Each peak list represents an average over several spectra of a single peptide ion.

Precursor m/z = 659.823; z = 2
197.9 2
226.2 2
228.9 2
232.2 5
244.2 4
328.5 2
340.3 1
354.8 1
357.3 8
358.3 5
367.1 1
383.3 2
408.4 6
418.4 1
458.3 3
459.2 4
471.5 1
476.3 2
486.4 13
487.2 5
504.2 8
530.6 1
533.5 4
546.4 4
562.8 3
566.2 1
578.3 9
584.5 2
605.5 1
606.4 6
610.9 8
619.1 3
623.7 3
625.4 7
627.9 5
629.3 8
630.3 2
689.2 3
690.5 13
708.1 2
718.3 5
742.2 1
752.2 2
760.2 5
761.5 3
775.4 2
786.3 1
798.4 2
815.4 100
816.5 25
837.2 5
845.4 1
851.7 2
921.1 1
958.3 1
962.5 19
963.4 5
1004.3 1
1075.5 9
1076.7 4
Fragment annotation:
226.2,b_2-H2O
244.2,b_2
357.3,b_3
408.4,y_8++
476.3,a_4
486.4,b_4-H2O
504.2,b_4
629.3,y_6-H2O
718.3,y_7
815.4,y_8
816.5,y_8 13C
962.5,y_9
963.4,y_9 13C
1075.5,y_10
1076.7,y_10 13C
Peptide call: QDLFPANSEAAR
Est. probability: 90%
Mods: none
Formula: C56H87N17O20
Calculated monoisotopic mass: 1317.6313 Da
Intensity explained: 60%
From protein: 1,3-beta-glucan synthase component bgs1 (bgs1, Q10287)
Position in protein: 690-701
Order taken from the database: Q1-D2, A6-R12

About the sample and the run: Source organism: Schizosaccharomyces pombe. Fragmented by CID. Low-resolution MS/MS; allow 0.5 m/z on fragment masses.